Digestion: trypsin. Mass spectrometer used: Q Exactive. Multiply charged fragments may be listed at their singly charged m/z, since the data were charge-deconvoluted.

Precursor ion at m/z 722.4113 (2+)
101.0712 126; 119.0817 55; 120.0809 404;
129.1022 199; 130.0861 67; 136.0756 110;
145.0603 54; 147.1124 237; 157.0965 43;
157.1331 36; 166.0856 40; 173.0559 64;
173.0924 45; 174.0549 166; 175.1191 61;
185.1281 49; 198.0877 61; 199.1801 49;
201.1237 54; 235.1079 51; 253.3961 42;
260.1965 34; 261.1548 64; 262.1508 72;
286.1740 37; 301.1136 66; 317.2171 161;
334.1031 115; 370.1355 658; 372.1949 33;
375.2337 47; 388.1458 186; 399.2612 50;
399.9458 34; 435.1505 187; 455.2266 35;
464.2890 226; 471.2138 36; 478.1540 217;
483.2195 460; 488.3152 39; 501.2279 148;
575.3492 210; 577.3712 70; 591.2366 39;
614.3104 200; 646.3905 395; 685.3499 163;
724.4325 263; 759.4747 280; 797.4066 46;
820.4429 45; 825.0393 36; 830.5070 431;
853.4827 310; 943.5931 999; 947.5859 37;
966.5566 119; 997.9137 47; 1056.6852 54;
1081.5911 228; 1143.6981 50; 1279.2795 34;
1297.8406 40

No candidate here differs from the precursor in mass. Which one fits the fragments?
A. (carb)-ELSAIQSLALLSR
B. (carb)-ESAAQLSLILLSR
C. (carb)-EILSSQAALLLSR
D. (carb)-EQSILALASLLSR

Answer: D
The number of matched b and y ions is 7 for A, 5 for B, 5 for C and 17 for D.

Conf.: 90%
Fragment assignments:
* 943.5931 = y9+
* 370.1355 = b3-H2O+
* 483.2195 = b4-H2O+
* 830.5070 = y8+
* 646.3905 = y6+
* 759.4747 = y7+
* 575.3492 = y5+
* 614.3104 = b5+
* 388.1458 = b3+
* 685.3499 = b6+
* 501.2279 = b4+
* 101.0712 = imm Q
* 262.1508 = y2+
* 301.1136 = b2+
* 173.0559 = b1+
* 175.1191 = y1+
* 145.0603 = a1+
* 201.1237 = int. SI
* 1056.6852 = y10+
* 1143.6981 = y11+
* 185.1281 = int. LA
* 375.2337 = y3+
* 488.3152 = y4+
* 157.1331 = int. LA-CO